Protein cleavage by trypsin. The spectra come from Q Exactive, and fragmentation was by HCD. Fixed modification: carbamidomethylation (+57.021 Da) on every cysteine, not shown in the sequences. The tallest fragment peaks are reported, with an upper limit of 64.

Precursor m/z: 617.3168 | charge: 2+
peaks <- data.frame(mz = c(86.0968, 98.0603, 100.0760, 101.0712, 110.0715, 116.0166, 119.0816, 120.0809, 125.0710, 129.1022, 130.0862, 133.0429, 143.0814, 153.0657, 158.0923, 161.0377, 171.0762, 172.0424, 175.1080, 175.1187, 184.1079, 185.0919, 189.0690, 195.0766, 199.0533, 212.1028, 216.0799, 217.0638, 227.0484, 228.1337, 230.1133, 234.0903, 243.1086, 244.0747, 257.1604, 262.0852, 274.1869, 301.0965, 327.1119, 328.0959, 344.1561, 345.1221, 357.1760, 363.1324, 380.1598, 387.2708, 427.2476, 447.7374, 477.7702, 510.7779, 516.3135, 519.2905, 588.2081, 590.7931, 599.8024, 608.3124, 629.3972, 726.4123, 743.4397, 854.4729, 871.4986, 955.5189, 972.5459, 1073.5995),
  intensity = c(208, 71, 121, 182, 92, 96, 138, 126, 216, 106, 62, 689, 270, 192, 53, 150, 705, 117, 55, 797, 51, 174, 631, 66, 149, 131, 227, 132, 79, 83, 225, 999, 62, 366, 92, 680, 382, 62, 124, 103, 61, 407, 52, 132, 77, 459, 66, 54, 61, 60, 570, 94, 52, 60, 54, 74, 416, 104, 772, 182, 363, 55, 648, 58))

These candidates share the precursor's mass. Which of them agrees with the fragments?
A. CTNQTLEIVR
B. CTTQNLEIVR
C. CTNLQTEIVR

Select B (CTTQNLEIVR).

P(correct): 99%
Annotated peaks:
ion	m/z
y1	175.1187
y2	274.1869
y3	387.2708
y4	516.3135
y5	629.3972
y6	743.4397
y7	871.4986
y8	972.5459
y9	1073.5995
b2	262.0852
b3	363.1324
y1-NH3	158.0923
y2-NH3	257.1604
y6-NH3	726.4123
y7-NH3	854.4729
y7-H2O++	427.2476
y8-NH3	955.5189
y8-H2O++	477.7702
b2-H2O	244.0747
b3-H2O	345.1221
b5-NH3	588.2081
a1	133.0429
a2	234.0903
parent-H2O++	608.3124
int(TQ-H2O)	212.1028
int(NL)	228.1337
int(TQ)	230.1133
int(QN)	243.1086
int(TQN)	344.1561
int(NLE)	357.1760
immonium L/I	86.0968
immonium Q	101.0712